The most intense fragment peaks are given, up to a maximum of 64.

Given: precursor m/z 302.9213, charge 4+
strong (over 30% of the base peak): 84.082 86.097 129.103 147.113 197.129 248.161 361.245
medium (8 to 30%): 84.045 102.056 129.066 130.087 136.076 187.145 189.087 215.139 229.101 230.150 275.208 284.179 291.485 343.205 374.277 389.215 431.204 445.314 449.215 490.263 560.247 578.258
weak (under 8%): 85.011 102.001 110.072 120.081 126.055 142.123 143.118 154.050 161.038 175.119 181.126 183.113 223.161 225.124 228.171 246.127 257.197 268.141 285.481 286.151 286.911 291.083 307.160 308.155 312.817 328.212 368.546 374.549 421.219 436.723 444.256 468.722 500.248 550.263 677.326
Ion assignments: 86.097 immonium L/I | 129.103 y_1-H2O | 147.113 y_1 | 84.082 immonium K-NH3 | 445.314 y_4 | 130.087 y_1-NH3 | 136.076 immonium Y | 183.113 b_2-H2O | 223.161 y_4^2
Putative IDs: {"TVWDYVGKLK": "low, 55%"}

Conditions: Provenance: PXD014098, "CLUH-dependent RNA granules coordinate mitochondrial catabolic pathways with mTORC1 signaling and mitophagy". Species of origin: Mus musculus. The study asks how the mRNA-binding protein CLUH organises mitochondrial metabolism in liver cells in response to nutrients. Label-free proteomics compared primary hepatocytes from liver-specific Cluh knockout mice and wild-type littermates, under basal glucose-rich medium and after 2 h of HBSS starvation. Digest: trypsin. Instrument: Q Exactive; fragmentation: HCD.